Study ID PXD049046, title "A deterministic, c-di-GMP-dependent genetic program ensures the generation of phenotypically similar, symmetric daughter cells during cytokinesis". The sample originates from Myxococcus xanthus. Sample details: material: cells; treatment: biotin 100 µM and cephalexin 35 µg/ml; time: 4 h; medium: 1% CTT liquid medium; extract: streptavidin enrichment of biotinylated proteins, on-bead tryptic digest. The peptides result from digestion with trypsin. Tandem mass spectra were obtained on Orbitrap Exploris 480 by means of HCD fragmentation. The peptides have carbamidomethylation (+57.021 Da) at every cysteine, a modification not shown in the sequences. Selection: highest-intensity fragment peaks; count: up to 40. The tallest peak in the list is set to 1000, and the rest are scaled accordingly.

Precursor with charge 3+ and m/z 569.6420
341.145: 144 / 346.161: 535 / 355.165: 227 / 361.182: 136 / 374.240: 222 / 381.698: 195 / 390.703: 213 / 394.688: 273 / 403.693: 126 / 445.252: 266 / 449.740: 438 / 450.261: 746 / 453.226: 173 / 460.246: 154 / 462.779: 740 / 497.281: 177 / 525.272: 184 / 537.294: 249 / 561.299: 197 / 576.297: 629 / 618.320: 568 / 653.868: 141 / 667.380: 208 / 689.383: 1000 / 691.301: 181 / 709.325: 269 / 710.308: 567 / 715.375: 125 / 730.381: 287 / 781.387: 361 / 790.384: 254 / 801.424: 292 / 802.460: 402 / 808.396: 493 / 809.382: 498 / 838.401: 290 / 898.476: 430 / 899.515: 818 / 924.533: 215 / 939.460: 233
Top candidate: EAQKHDVPIISDGGIK, 0.90
Modified residues: none
Calculated mass: 1705.8999 Da
Error: +2.5 ppm
Intensity explained: 42%
Bonds covered: 6 of 15
Species: Myxococcus xanthus
Precursor neutral mass: 1705.904 Da
Residues whose order the peaks leave open: E1-D6, S11-D12, G13-K16
Peak annotations: y4 (374.240); y6 (576.297); y7 (689.383); y8 (802.460); y9 (899.515); y9(2+) (450.261); b6 (709.325); b6(2+) (355.165); b7 (808.396); b8(2+) (453.226); b6-H2O(2+) (346.161); b7-H2O (790.384)
Likely interfering peptide: KIPGDGVVTGYGTVEGR, charge 3, m/z 568.97; its peaks: y3 (361.182); y4 (460.246); y5 (561.299); y6 (618.320); b7 (667.380); y8 (838.401)